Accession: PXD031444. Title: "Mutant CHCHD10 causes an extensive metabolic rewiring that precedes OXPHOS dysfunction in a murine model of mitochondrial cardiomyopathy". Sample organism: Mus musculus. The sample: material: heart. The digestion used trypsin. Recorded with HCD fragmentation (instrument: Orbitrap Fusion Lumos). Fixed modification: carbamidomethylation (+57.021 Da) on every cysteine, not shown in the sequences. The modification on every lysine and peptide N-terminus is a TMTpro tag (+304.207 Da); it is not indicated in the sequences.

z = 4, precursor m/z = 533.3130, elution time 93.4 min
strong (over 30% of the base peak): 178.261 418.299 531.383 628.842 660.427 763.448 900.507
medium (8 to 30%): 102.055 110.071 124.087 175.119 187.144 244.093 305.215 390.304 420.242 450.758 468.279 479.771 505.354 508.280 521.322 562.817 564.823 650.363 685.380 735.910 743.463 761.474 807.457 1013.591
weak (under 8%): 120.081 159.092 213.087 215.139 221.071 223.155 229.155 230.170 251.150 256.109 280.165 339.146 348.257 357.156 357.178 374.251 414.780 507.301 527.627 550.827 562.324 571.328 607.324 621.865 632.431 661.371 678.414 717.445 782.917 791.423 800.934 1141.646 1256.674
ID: ILEGGHVMIDVPNK 0.90
Chemical formula: C83[13C]14H162N20[15N]4O26S; Monoisotopic mass: 2129.2164 Da; Cleavages seen: 6 of 13; From protein: Fibronectin type 3 and ankyrin repeat domains 1 protein (Fank1, Q9DAM9); Protein positions: 129-142; Measured neutral mass: 2129.223 Da; Residues whose order the peaks leave open: G5-M8, I9-D10, V11-K14
Fragment annotation: 102.055 Imm-E | 110.071 Imm-H | 244.093 int(EGG) | 305.215 cleaved tag | 357.178 int(LEGG) | 390.304 a1 | 418.299 b1 | 531.383 b2 | 562.324 b8-18^2 | 571.328 b8^2 | 632.431 a3 | 660.427 b3 | 685.380 b10^2 | 717.445 b4 | 735.910 y11^2 | 791.423 y12-18^2 | 1141.646 b8